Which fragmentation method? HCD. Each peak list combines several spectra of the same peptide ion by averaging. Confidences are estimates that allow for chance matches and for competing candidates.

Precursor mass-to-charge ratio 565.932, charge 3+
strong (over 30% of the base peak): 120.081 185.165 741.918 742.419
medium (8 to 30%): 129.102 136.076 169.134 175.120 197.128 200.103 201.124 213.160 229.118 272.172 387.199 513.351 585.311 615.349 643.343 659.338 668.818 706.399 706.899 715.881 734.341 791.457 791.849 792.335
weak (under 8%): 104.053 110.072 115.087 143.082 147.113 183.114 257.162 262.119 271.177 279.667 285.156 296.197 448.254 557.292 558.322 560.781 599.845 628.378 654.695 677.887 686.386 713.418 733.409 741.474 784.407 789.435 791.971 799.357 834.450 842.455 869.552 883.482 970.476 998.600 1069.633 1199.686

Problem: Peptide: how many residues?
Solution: 14 residues long.

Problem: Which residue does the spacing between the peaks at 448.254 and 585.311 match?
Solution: The two peaks differ by 137.057; this matches histidine (H), residue mass 137.059.

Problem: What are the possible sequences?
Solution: {"IDMSEFMEKHSVSR": 0.99}

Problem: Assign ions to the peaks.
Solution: 104.053 = M immonium, 110.072 = H immonium, 120.081 = F immonium, 175.120 = y1, 201.124 = a2, 229.118 = b2, 448.254 = y4, 560.781 = y9++, 585.311 = y5, 668.818 = y11++, 713.418 = y6, 734.341 = y12++, 791.849 = y13++, 842.455 = y7

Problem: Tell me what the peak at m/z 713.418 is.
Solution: The m/z 713.418 peak is y6, meaning the last 6 residues (KHSVSR), charge 1+.

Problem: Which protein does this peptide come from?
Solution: Chaperone protein ClpB (clpB, P63284), residues 632 to 645.

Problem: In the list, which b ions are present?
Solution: b2.

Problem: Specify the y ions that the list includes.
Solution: y1, y4, y5, y6, y7, y9, y11, y12 and y13.